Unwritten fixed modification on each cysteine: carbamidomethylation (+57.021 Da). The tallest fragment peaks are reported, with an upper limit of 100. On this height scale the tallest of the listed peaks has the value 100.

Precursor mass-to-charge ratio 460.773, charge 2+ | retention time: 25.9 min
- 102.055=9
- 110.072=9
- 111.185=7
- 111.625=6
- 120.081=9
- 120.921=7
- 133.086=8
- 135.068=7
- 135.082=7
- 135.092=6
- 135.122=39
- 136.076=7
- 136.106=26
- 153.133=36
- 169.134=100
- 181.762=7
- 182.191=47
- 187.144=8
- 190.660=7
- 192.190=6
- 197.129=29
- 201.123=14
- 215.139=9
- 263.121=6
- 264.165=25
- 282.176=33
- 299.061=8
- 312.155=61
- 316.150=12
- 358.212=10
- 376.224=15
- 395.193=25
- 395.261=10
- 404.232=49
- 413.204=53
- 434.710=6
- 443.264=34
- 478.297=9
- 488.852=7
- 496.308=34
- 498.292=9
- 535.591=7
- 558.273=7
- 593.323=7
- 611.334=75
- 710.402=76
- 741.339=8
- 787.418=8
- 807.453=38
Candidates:
1. IPVDTLEK(+6) (99%)
Mods: a heavy SILAC label on K8 | Molecular formula: C35[13C]6H71N9O14 | Cleavages seen: 7 of 7 | Protein match: Complex I assembly factor ACAD9, mitochondrial (Acad9, Q8JZN5) | Position in protein: 97-104 | Observed mass: 919.531 Da | Residues the ladder does not order: none
Labelled peaks: {"y1": 153.133, "y2": 282.176, "y3": 395.261, "y4": 496.308, "y5": 611.334, "y6": 710.402, "y7": 807.453, "y7++": 404.232, "y1-H2O": 135.122, "y1-NH3": 136.106, "y2-H2O": 264.165, "y4-H2O": 478.297, "y5-H2O": 593.323, "int PV-CO": 169.134, "int TL-CO": 187.144, "int PV": 197.129, "int TL": 215.139, "int PVD": 312.155, "int VDT": 316.150, "int PVDT": 413.204, "immonium E": 102.055}

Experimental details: Sample origin: Mus musculus. The sample: treatment: germ-free. Enzyme used for proteolysis: trypsin. The data were collected using HCD fragmentation.